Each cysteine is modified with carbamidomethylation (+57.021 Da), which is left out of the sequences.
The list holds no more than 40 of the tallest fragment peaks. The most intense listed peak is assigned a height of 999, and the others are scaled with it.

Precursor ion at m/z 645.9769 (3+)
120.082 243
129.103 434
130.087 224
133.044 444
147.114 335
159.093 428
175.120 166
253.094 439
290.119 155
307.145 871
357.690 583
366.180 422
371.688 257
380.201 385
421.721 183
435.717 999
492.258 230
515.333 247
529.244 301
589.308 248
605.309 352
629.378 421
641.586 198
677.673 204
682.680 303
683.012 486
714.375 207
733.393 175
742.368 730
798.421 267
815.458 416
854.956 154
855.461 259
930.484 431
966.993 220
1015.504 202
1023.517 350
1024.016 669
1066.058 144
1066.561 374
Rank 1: DHIYFCGLDWNNLLR
Confidence in the match: very strong, 99%
Other contenders: none in contention
Formula: C88H126N24O24S
Calculated mass: 1934.9098 Da
Mass error: -0.5 ppm
Share of listed intensity explained: 28%
Bonds covered: 8 of 14
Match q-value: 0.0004
Species: Trichoplusia ni
Residues whose order the peaks leave open: D1-H2, F5-L8, N12-L14
What each peak is:
175.120	y1
515.333	y4
629.378	y5
815.458	y6
930.484	y7
253.094	b2
366.180	b3
529.244	b4
120.082	Imm-F
133.044	Imm-C(cam)
159.093	Imm-W

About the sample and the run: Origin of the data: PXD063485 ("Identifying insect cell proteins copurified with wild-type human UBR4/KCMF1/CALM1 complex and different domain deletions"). The analysed material came from Trichoplusia ni. Sample conditions: strain: High Five cells; material: purified recombinant human UBR4/KCMF1/CALM1 complex with copurified insect proteins; extract: HisTrap affinity and size-exclusion purification. The protein sample was treated with trypsin for digestion. Fragmentation: HCD; instrument: Orbitrap Exploris 480.